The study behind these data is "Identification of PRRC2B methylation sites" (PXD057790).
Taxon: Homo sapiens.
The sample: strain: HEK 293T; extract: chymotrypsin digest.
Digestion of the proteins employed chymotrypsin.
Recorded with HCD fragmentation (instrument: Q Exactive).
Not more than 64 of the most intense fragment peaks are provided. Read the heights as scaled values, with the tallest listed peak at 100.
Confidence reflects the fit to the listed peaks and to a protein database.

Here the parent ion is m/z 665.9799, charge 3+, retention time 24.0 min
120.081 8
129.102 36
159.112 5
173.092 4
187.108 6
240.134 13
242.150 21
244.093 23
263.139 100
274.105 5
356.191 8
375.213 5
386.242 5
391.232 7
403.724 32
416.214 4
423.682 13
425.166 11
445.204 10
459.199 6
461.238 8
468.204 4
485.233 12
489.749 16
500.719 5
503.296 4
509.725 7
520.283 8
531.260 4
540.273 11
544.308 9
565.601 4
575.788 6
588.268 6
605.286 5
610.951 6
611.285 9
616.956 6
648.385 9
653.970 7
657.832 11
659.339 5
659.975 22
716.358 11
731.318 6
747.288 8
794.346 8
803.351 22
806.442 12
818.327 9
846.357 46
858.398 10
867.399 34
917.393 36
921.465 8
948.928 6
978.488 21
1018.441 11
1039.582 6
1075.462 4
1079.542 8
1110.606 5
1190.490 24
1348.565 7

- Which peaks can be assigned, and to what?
  - imm F, 120.08
- a2, 159.11
- int. AT, 173.09
- b2, 187.11
- y2, 263.14
- int. EGS, 274.11
- y6(2+), 375.21
- int. KEK, 386.24
- y3, 391.23
- y7(2+), 403.72
- int. GTKE, 416.21
- b8(2+), 423.68
- b9(2+), 459.20
- y8(2+), 461.24
- y9(2+), 489.75
- b10-18(2+), 500.72
- b10(2+), 509.73
- y10-18(2+), 531.26
- y10(2+), 540.27
- y16(3+), 565.60
- y11(2+), 575.79
- precursor-18(3+), 659.98
- b16-18(2+), 794.35
- b16(2+), 803.35
- y7, 806.44
- b8, 846.36
- b17-18(2+), 858.40
- b17(2+), 867.40
- b9, 917.39
- y8, 921.47
- y18(2+), 948.93
- y9, 978.49
- b10, 1018.44
- b11, 1075.46
- y10, 1079.54
- b12, 1190.49
- b14, 1348.57

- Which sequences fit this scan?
  VSDREGSDATGDGTKEKPF
Posterior probability: 99%